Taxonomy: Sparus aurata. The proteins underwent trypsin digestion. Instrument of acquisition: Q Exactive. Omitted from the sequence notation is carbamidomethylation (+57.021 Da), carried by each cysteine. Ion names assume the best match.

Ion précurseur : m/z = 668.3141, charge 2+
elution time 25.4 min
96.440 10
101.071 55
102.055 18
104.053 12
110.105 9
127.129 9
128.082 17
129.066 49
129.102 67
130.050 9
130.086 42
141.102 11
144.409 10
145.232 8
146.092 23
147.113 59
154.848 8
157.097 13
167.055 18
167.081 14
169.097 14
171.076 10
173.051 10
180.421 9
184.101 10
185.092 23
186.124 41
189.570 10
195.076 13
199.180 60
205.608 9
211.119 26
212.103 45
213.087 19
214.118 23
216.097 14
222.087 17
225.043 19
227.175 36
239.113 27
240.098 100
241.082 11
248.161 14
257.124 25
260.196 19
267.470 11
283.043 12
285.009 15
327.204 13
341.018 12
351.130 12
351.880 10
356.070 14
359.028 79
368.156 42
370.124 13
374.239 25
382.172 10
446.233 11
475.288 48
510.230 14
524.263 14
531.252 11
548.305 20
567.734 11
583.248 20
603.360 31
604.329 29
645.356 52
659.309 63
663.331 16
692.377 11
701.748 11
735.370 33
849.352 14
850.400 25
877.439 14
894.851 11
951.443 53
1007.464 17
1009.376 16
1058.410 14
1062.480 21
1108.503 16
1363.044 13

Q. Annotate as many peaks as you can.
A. 147.113 (y1) | 260.196 (y2) | 374.239 (y3) | 475.288 (y4) | 604.329 (y5) | 735.370 (y6) | 850.400 (y7) | 951.443 (y8) | 257.124 (b2) | 129.102 (y1-H2O) | 130.086 (y1-NH3) | 1062.480 (y9-NH3) | 531.252 (y9-H2O^2+) | 239.113 (b2-H2O) | 240.098 (b2-NH3) | 368.156 (b3-NH3) | 583.248 (b5-H2O) | 1058.410 (b9-H2O) | 101.071 (a1) | 659.309 (precursor-H2O^2+) | 102.055 (imm E) | 104.053 (imm M)

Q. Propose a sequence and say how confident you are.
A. QQQTDMETNIK - confident, 99%

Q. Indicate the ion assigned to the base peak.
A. m/z: 240.098 | Ion: b2-NH3 | Description: the first 2 residues (QQ), charge 1+ after loss of ammonia

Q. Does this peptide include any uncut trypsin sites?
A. It has none.

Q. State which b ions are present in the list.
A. b2.

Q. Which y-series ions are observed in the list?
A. y1, y2, y3, y4, y5, y6, y7 and y8.